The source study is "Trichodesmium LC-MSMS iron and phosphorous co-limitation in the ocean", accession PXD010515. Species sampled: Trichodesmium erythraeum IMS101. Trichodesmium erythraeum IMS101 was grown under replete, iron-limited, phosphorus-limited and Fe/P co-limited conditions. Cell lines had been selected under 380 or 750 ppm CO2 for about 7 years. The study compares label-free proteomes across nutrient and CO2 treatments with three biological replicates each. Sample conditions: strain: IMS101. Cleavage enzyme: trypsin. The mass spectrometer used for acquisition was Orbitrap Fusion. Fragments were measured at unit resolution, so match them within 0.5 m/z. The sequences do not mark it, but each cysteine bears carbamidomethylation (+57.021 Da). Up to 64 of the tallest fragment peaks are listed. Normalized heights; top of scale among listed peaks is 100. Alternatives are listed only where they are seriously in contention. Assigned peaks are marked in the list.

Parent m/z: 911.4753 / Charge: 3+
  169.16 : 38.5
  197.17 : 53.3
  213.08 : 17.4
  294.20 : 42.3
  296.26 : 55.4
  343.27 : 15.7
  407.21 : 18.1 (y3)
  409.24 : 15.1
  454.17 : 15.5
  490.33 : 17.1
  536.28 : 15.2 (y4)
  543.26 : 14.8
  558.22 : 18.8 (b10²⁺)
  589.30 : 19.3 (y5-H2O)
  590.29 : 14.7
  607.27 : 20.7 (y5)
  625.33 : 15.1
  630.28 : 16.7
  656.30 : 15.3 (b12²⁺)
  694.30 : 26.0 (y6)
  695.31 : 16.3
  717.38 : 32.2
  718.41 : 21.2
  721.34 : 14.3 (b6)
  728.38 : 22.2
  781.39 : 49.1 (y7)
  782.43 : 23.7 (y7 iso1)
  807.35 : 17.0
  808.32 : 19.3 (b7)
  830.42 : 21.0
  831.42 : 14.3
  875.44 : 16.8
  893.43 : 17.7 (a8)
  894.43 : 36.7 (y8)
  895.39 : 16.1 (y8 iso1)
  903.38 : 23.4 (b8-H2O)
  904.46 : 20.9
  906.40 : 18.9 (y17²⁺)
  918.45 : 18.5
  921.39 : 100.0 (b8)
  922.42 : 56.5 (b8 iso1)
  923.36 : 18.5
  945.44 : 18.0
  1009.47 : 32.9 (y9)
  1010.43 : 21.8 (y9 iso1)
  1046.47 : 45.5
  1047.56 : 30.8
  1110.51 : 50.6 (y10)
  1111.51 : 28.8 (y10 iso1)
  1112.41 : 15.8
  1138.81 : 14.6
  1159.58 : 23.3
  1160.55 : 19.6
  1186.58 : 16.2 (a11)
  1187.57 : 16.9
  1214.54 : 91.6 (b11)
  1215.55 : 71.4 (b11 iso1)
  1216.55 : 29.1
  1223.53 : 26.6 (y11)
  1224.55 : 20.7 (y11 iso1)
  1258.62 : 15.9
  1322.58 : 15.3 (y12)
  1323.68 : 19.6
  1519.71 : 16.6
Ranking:
1. KYGDEQSLPPVPVVITDLSSAEM(ox)IK, 99%
Monoisotopic mass: 2731.3990 Da
Mass error: +1.9 ppm
Intensity explained: 52%
Organism: Trichodesmium erythraeum
Precursor neutral mass: 2731.404 Da
Order taken from the database: K1-Q6, M23-K25